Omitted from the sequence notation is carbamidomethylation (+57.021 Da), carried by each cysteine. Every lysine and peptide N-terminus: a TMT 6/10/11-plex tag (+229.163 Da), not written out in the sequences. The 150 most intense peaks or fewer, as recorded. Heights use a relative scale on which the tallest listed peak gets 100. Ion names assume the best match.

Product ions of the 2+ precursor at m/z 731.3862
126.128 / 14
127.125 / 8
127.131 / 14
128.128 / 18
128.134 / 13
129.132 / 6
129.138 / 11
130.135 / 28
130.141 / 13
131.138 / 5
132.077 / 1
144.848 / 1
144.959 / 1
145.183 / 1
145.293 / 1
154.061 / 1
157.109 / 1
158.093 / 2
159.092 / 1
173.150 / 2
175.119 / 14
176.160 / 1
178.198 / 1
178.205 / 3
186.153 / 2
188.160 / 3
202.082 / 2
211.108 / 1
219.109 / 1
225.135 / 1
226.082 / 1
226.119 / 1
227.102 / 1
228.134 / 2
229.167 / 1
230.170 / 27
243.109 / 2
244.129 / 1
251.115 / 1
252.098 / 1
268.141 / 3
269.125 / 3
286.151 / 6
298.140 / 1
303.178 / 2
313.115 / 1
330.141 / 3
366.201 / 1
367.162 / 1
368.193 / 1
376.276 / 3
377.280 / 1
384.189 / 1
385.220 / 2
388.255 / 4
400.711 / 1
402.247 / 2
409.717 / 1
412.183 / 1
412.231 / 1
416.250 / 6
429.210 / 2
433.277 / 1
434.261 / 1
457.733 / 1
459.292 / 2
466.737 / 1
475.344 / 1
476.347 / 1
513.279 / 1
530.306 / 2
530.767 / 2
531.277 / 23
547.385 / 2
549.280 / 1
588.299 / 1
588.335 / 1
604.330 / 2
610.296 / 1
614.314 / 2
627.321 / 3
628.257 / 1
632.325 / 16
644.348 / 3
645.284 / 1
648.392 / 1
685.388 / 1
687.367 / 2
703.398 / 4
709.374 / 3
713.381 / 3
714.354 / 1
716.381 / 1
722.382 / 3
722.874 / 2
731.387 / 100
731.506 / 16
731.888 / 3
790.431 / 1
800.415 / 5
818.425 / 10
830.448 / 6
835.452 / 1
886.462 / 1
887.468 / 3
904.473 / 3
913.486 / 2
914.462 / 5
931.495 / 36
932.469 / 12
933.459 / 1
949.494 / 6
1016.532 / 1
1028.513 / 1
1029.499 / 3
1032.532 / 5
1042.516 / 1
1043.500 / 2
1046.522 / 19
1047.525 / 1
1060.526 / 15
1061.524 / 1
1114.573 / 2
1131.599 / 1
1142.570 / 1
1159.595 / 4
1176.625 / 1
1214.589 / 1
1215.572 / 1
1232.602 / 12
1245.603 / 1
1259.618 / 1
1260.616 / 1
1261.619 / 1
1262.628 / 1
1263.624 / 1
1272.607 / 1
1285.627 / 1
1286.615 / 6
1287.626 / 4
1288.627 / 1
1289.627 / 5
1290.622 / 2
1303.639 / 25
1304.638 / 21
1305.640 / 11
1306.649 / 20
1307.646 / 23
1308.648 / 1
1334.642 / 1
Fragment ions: tag reporter 126.128; tag reporter 127.125; tag reporter 127.131; tag reporter 128.128; tag reporter 128.134; tag reporter 129.132; tag reporter 129.138; tag reporter 130.135; tag reporter 130.141; tag reporter 131.138; y1-H2O+ 157.109; y1-NH3+ 158.093; imm. W 159.092; y1+ 175.119; int(SN) 202.082; int(QV) 228.134; intact tag 230.170; int(NQ) 243.109; y2-NH3+ 286.151; y2+ 303.178; int(SNQ) 330.141; y3-NH3+ 385.220; a1+ 388.255; y3+ 402.247; b1+ 416.250; int(VSNQ) 429.210; y4-NH3+ 513.279; y4+ 530.306; b2+ 531.277; a3+ 604.330; b3-H2O+ 614.314; y5-NH3+ 627.321; b3+ 632.325; y5+ 644.348; b4-H2O+ 713.381; y6-NH3+ 714.354; prec-H2O++ 722.382; prec-NH3++ 722.874; prec++ 731.387; prec++ isotope 731.888; a5+ 790.431; b5-H2O+ 800.415; b5+ 818.425; y7+ 830.448; a6+ 904.473; y8-H2O+ 913.486; b6-H2O+ 914.462; y8+ 931.495; b6+ 932.469; y9-H2O+ 1028.513; y9-NH3+ 1029.499; a7+ 1032.532; b7-H2O+ 1042.516; b7-NH3+ 1043.500; y9+ 1046.522; y9+ isotope 1047.525; b7+ 1060.526; b7+ isotope 1061.524; a8+ 1131.599; b8-NH3+ 1142.570; b8+ 1159.595
Putative IDs:
#1 WDTVSNQVQR (prob. 99%)
Modifications: only the fixed ones
Formula: C60[13C]4H101N18[15N]O20
Precursor error: +0.3 ppm
Explained intensity: 68%
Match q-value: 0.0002
Protein match: Regucalcin (Rgn, Q64374)
Residues: 42-51
Residues the ladder does not order: V4-S5

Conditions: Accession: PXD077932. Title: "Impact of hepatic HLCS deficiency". The biological material was derived from Mus musculus. The sample: run type: fraction series; material: liver; genotype: Hlcs floxed; time: 24 h fasted; tmt mix: eGFP-injected control and iCre-injected Hlcs liver knockout; fraction: 2. Peptides were generated by digestion with trypsin. MS/MS on Orbitrap Fusion Lumos, fragmentation by HCD.